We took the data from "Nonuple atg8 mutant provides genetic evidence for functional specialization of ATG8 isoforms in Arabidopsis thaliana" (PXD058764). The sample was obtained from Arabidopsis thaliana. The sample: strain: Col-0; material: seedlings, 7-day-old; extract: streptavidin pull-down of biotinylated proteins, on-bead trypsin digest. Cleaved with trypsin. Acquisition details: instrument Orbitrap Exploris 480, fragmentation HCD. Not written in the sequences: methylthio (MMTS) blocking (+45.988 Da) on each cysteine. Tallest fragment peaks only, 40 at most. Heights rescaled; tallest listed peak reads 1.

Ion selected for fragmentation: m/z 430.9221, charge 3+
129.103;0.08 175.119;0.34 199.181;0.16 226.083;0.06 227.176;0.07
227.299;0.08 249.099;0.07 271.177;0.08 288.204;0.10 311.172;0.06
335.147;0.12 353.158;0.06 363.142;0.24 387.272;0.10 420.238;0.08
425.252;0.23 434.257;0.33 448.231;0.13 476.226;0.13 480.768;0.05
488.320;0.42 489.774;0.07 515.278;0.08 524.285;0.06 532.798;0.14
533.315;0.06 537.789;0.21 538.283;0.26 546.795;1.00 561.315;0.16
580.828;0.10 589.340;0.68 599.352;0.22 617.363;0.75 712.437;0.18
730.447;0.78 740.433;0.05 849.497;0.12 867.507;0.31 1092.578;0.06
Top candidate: LLS[-18.0106]QHLETVIR (fairly high, 85%); else other (very low, 15%)
Calculated mass: 1289.7456 Da
Mass error: -0.9 ppm
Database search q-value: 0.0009
Protein match: Phragmoplastin DRP1C (DRP1C, Q8LF21)
Protein positions: 287-297
Taxon: Arabidopsis thaliana
Residues whose order the peaks leave open: S3-Q4
Interpreted peaks: {"y1": 175.119, "y2": 288.204, "y3": 387.272, "y4": 488.320, "y5": 617.363, "y6": 730.447, "y7": 867.507, "y7++": 434.257, "y9++": 532.798, "y10++": 589.340, "b2": 227.176, "b5": 561.315, "y2-NH3": 271.177, "y5-H2O": 599.352, "y6-H2O": 712.437, "y7-H2O": 849.497, "y8-NH3++": 489.774, "y9-NH3++": 524.285, "y10-NH3++": 580.828, "a2": 199.181, "precursor-NH3+++": 425.252, "int LS[-18.0106]Q": 311.172, "int S[-18.0106]QH": 335.147, "int LS[-18.0106]QH": 448.231}